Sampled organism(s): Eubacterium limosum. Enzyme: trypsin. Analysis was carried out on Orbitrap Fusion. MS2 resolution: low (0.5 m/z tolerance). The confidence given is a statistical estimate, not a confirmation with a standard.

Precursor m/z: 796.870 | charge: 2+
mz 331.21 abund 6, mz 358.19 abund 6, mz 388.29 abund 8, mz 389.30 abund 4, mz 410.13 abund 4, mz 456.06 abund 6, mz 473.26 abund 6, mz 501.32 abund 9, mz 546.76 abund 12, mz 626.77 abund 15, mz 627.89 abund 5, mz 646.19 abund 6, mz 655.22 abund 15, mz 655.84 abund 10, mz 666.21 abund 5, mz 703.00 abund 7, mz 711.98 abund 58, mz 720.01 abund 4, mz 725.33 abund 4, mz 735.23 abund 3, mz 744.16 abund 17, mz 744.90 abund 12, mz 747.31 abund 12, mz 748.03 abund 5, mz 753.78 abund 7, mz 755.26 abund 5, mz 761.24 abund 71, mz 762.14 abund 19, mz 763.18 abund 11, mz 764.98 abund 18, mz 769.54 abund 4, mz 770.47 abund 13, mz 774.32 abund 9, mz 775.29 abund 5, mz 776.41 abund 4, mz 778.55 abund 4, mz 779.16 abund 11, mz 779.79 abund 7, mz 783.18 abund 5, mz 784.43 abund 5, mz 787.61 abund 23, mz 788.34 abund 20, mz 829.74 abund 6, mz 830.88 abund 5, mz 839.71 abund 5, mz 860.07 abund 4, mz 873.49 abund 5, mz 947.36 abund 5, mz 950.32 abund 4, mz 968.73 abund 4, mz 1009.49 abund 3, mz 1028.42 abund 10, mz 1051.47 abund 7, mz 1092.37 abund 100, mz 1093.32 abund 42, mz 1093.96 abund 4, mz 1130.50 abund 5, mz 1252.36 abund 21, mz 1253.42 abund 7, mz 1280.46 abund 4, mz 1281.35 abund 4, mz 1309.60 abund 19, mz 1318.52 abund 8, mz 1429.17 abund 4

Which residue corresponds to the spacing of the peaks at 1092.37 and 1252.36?
Here the gap is 159.99, a match for cysteine (C) with carbamidomethylation with its residue mass of 160.03.

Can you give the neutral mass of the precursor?
1591.725 Da, found by subtracting 1.00728 from the m/z and multiplying the difference by 2.

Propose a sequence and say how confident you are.
1. VALGC(+57.02)PSM(+15.99)DGEALEK | secure

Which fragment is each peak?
[(1092.37, "y10"), (761.24, "y7"), (711.98, "y13²⁺"), (1093.32, "y10+i"), (787.61, "parent-H2O²⁺"), (1252.36, "y11"), (762.14, "y7+i"), (1309.60, "y12"), (744.16, "y7-NH3"), (626.77, "y11²⁺"), (655.22, "y12²⁺"), (546.76, "y10²⁺"), (747.31, "y14²⁺"), (501.32, "b5"), (1253.42, "y11+i"), (646.19, "y6"), (473.26, "a5"), (947.36, "b9")]